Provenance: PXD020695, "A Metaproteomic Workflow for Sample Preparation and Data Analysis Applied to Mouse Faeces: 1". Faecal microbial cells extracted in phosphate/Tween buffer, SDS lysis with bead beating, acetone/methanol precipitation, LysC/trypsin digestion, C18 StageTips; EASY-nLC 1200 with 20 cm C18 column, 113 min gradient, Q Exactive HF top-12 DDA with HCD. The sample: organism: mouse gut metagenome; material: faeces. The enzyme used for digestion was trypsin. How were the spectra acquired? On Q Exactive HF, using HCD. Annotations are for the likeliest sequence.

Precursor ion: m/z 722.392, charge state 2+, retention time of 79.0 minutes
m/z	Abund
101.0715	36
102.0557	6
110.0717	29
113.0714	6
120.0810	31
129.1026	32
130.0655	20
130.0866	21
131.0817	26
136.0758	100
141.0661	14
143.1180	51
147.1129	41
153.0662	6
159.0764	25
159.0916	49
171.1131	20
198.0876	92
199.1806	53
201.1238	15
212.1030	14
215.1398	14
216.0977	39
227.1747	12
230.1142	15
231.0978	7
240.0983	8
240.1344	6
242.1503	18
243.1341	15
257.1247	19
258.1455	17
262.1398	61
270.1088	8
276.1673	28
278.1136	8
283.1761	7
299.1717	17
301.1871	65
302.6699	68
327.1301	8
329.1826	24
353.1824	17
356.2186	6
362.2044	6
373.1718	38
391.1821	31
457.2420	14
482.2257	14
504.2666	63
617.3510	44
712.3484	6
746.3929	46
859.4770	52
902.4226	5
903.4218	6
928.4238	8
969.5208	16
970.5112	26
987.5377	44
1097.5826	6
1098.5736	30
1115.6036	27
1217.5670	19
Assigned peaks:
- 147.1129: y1 +K
- 262.1398: y2 +D
- 391.1821: y3 +E
- 504.2666: y4 +L
- 617.3510: y5 +I
- 746.3929: y6 +E
- 859.4770: y7 +L
- 987.5377: y8 +Q
- 1115.6036: y9 +Q
- 159.0764: b2 +AS
- 216.0977: b3 +G
- 329.1826: b4 +L
- 457.2420: b5 +Q
- 129.1026: y1-H2O
- 130.0866: y1-NH3
- 373.1718: y3-H2O
- 969.5208: y8-H2O
- 970.5112: y8-NH3
- 1097.5826: y9-H2O
- 1098.5736: y9-NH3
- 141.0661: b2-H2O
- 198.0876: b3-H2O
- 131.0817: a2
- 301.1871: a4
- 143.1180: int(GL-CO)
- 171.1131: int(GL)
- 199.1806: int(IL-CO)
- 215.1398: int(LE-CO)
- 227.1747: int(IL)
- 240.1344: int(SGL-H2O)
- 242.1503: int(LQ)
- 243.1341: int(LE)
- 257.1247: int(QQ)
- 258.1455: int(SGL)
- 299.1717: int(GLQ)
- 356.2186: int(LEI)
- 101.0715: Q immonium
- 102.0557: E immonium
Peptide: ASGLQQLEILEDK
Confidence in the match: 99%
Calculated mass: 1442.7617 Da; Intensity explained: 70%; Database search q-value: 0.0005; Measured neutral mass: 1442.769 Da; Order taken from the database: A1-S2